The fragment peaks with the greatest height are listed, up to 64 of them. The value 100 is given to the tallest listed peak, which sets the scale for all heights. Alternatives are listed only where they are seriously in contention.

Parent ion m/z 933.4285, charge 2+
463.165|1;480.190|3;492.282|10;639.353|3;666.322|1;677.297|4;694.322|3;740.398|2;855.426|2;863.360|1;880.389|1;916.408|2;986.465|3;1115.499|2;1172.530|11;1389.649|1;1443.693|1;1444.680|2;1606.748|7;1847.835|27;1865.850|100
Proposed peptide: QMYGK[+86.0368]GEMDTFPTFK (high)
Error: +2.6 ppm | Residues the ladder does not order: Q1-M2, P12-K15
Explained peaks: b4-NH3 (463.17) | b4 (480.19) | y4 (492.28) | y5 (639.35) | b5-NH3 (677.30) | b5 (694.32) | y6 (740.40) | y7 (855.43) | b7-NH3 (863.36) | b7 (880.39) | y8 (986.47) | y9 (1115.50) | y10 (1172.53) | y12 (1443.69) | y13 (1606.75) | parent (1865.85)

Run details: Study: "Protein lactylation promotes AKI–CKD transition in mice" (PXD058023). The specimen is from Mus musculus. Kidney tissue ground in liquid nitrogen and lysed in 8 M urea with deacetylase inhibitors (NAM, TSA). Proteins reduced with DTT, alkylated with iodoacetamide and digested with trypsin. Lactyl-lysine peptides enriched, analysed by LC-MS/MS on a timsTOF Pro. Recorded for this sample: material: kidney. enzyme=trypsin. MS instrument: timsTOF Pro. Fragment peaks have been charge-reduced to 1+ wherever their charge could be determined.